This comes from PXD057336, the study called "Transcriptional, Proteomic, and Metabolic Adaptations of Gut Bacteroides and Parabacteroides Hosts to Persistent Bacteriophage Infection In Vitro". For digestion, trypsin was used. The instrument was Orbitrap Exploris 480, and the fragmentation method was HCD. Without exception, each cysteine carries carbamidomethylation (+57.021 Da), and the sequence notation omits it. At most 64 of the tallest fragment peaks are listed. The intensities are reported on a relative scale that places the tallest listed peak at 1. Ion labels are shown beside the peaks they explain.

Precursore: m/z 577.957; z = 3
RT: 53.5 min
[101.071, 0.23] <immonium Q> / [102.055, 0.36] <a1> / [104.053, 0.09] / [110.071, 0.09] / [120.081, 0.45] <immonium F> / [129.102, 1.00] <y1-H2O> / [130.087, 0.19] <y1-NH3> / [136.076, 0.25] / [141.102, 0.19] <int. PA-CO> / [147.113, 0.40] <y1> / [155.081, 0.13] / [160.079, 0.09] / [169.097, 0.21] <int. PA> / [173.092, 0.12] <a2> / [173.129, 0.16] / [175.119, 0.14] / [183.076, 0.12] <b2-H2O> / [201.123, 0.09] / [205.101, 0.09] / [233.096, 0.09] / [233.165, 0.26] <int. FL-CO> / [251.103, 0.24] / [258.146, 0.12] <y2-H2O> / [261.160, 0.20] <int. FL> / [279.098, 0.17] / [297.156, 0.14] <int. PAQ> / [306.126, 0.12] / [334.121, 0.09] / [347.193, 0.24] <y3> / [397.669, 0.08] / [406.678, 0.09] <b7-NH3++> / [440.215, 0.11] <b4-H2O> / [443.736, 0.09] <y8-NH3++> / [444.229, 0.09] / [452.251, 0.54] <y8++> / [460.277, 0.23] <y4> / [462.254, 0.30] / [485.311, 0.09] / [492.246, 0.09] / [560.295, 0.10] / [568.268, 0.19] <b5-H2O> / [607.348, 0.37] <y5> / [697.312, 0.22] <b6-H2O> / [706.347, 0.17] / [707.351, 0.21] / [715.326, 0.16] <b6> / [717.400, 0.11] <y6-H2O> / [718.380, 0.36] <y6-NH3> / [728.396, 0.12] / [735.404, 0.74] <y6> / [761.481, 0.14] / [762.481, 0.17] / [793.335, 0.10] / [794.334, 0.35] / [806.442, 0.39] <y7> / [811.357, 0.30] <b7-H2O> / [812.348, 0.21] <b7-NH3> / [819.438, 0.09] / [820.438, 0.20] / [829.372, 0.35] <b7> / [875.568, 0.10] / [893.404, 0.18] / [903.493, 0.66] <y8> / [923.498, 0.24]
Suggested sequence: EAKEQENPAQFLAEK [99%]
Formula: C75H118N20O27 | Calculated mass: 1730.8475 Da | Explained intensity: 67% | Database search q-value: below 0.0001 | Order not shown by the fragments: E1-E6, A13-E14